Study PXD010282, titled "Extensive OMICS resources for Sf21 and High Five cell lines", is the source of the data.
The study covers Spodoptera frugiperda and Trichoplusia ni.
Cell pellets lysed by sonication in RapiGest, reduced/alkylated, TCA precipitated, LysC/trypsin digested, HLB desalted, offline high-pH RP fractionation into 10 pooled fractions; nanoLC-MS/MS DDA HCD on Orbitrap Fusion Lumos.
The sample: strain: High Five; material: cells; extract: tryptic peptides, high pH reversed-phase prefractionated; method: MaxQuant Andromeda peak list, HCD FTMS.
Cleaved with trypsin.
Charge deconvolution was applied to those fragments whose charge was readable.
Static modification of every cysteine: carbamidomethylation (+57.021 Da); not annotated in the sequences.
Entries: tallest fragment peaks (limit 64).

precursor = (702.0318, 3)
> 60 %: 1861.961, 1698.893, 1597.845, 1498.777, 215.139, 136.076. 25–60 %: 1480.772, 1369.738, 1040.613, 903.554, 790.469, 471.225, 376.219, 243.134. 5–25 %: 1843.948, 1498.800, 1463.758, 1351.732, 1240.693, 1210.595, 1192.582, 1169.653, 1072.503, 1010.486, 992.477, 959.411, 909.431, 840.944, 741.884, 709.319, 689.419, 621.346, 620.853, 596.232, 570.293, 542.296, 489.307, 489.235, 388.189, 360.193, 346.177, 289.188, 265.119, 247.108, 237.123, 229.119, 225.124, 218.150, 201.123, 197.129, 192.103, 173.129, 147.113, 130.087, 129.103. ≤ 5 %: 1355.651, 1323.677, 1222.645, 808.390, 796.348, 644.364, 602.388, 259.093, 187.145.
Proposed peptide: ELYTVEEAEHLTSLISAAK
Match confidence: 0.99
Modifications: none | Molecular formula: C93H150N22O33 | Precursor error: +0.0 ppm | Share of listed intensity explained: 83% | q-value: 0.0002 | Stretches of unproven order: E1-L2
Annotated peaks: 129.103: y1-H2O+; 130.087: y1-NH3+; 136.076: imm Y; 147.113: y1+; 201.123: y2-NH3+; 215.139: a2+; 218.150: y2+; 225.124: b2-H2O+; 229.119: VE internal; 237.123: YT-CO internal; 243.134: b2+; 247.108: YT-H2O internal; 259.093: EE internal; 265.119: YT internal; 289.188: y3+; 376.219: y4+; 388.189: b3-H2O+; 489.235: b4-H2O+; 489.307: y5+; 602.388: y6+; 620.853: y12++; 689.419: y7+; 790.469: y8+; 808.390: b14++; 840.944: y16-H2O++; 903.554: y9+; 1040.613: y10+; 1169.653: y11+; 1240.693: y12+; 1351.732: y13-H2O+; 1369.738: y13+; 1480.772: y14-H2O+; 1498.777: y14+; 1597.845: y15+; 1698.893: y16+; 1843.948: y17-H2O+; 1861.961: y17+